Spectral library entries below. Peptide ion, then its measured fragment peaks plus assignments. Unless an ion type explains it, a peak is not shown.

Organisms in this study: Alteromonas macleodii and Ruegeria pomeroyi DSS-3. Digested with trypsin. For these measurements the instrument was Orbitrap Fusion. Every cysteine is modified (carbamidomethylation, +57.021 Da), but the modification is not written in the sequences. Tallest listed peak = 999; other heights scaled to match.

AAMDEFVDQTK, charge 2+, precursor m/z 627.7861
248.160 251 y2
358.209 115 y3-H2O
359.189 267 y3-NH3
376.217 265 y3
491.246 680 y4
590.310 538 y5
737.383 787 y6
981.451 999 y8
1112.492 434 y9
Posterior probability: 0.99

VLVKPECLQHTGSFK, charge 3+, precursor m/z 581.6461
185.164 950 a2
213.159 771 b2
276.167 186 y2-H2O
294.179 121 y2
387.133 142 PEC internal
438.232 151 y4
539.279 317 y5
643.301 168 y11-H2O^2+
652.307 999 y11^2+
658.330 96 y6-H2O
676.339 331 y6
707.849 105 y12-NH3^2+
716.369 563 b13-H2O^2+
716.857 234 b13-NH3^2+
765.880 126 y13^2+
804.392 104 y7
917.485 119 y8
922.497 739 b8-NH3
1077.507 107 y9
1303.604 314 y11
Posterior probability: 0.99

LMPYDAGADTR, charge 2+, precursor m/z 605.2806
158.092 50 y1-NH3
175.119 336 y1
189.087 96 DT-CO internal
217.081 173 DT internal
217.137 412 a2
233.128 596 PY-CO internal
245.131 74 b2
261.122 150 PY internal
276.166 999 y2
376.149 314 PYD internal
483.218 309 y9^2+
519.250 203 y5
590.290 474 y6
705.314 649 y7
868.380 498 y8
965.430 609 y9
Posterior probability: 0.99